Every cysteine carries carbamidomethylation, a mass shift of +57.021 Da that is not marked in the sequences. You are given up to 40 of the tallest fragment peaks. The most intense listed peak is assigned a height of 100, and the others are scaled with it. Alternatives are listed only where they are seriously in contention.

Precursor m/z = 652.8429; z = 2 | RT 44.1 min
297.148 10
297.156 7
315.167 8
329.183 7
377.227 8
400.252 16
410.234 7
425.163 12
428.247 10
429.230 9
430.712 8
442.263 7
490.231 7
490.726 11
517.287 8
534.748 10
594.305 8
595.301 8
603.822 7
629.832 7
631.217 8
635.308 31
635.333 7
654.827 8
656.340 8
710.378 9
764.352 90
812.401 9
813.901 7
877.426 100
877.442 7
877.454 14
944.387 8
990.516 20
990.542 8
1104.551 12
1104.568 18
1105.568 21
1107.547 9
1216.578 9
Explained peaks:
* 297.156 = b3-H2O
* 315.167 = b3
* 329.183 = internal-TNL
* 377.227 = y3
* 410.234 = b4-H2O
* 428.247 = b4
* 430.712 = y7-NH3^2+
* 594.305 = y10-H2O^2+
* 635.308 = y5
* 764.352 = y6
* 877.426 = y7
* 990.516 = y8
* 1104.568 = y9
* 1105.568 = y9 M+1
Leading candidate: VTNLLEEEMVK (confident, 99%)
PTMs: none | Precursor mass error: +1.5 ppm | Matched intensity: 60% | Cleavages seen: 6 of 10 | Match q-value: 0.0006 | Species: Candidatus Lokiarchaeum | Measured neutral mass: 1303.671 Da

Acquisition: Sample: Candidatus Lokiarchaeum ossiferum. Sample conditions: material: formaldehyde-crosslinked cell lysate; treatment: anti-Lokiactin antibody pull-down; extract: immunoprecipitation, on-bead digest. Digestion of the proteins employed trypsin. Instrument | timsTOF HT.